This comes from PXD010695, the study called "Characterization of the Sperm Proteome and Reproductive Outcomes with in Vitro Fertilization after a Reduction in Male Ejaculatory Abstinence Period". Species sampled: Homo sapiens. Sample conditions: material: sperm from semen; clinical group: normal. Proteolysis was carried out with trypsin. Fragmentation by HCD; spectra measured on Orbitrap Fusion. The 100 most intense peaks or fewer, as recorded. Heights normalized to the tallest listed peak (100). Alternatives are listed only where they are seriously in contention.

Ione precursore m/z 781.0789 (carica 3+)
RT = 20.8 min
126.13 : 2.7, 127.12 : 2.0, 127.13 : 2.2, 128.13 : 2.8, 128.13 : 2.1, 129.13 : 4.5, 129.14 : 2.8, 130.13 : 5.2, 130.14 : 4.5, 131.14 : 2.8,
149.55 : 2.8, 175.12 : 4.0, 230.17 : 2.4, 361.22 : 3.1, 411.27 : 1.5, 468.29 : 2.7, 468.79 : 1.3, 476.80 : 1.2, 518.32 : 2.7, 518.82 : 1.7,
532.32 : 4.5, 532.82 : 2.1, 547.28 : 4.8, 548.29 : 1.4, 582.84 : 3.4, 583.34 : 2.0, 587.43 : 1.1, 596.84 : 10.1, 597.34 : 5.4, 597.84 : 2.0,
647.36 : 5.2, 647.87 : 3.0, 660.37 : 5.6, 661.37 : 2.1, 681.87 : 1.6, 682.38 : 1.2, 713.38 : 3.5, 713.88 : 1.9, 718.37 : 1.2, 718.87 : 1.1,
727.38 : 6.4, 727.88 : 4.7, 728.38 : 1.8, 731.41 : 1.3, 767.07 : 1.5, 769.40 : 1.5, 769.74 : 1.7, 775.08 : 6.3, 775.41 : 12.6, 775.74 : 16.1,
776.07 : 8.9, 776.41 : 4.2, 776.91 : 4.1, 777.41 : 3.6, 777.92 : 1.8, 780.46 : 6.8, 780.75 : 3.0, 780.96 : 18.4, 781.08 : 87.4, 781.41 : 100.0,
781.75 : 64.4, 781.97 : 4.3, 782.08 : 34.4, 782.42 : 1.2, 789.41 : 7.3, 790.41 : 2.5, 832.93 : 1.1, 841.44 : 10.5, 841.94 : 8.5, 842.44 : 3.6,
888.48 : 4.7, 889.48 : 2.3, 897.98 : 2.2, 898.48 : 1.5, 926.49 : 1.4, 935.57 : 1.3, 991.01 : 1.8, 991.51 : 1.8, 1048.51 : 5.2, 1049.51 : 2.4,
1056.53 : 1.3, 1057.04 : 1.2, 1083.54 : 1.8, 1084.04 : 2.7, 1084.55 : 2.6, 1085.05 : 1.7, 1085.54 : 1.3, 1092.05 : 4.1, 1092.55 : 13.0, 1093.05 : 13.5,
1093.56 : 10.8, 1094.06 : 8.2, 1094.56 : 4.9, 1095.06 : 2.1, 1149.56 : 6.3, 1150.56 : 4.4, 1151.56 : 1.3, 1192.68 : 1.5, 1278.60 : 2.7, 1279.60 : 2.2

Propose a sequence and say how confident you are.
[TMT6plex]-K[TMT6plex]FSNQETC[Carbamidomethyl]VEIGESVR (99%)

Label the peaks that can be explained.
126.13 tag reporter, 127.12 tag reporter, 127.13 tag reporter, 128.13 tag reporter, 128.13 tag reporter, 129.13 tag reporter, 129.14 tag reporter, 130.13 tag reporter, 130.14 tag reporter, 131.14 tag reporter, 175.12 y1+, 230.17 cleaved tag, 361.22 y3+, 411.27 b3++, 468.29 b4++, 468.79 b4++ isotope, 532.32 b5++, 532.82 b5++ isotope, 547.28 y5+, 548.29 y5+ isotope, 587.43 b1+, 596.84 b6++, 597.34 b6++ isotope, 597.84 b6++ 2nd isotope, 647.36 b7++, 647.87 b7++ isotope, 660.37 y6+, 661.37 y6+ isotope, 718.37 b8-H2O++, 718.87 b8-H2O++ isotope, 727.38 b8++, 727.88 b8++ isotope, 728.38 b8++ 2nd isotope, 775.08 precursor-H2O+++, 775.41 precursor-NH3+++, 775.74 precursor-NH3+++ isotope, 776.07 precursor-NH3+++ 2nd isotope, 776.41 precursor-NH3+++ 3rd isotope, 781.08 precursor+++, 781.41 precursor+++ isotope, 781.75 precursor+++ 2nd isotope, 782.08 precursor+++ 3rd isotope, 789.41 y7+, 790.41 y7+ isotope, 832.93 b10-NH3++, 841.44 b10++, 841.94 b10++ isotope, 842.44 b10++ 2nd isotope, 888.48 y8+, 889.48 y8+ isotope, 897.98 b11++, 898.48 b11++ isotope, 926.49 b12++, 935.57 b4+, 991.01 b13++, 991.51 b13++ isotope, 1048.51 y9+, 1049.51 y9+ isotope, 1149.56 y10+, 1150.56 y10+ isotope, 1151.56 y10+ 2nd isotope, 1192.68 b6+, 1278.60 y11+, 1279.60 y11+ isotope

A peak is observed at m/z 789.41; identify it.
The ion y7+ accounts for m/z 789.41: the last 7 residues (EIGESVR), charge 1+.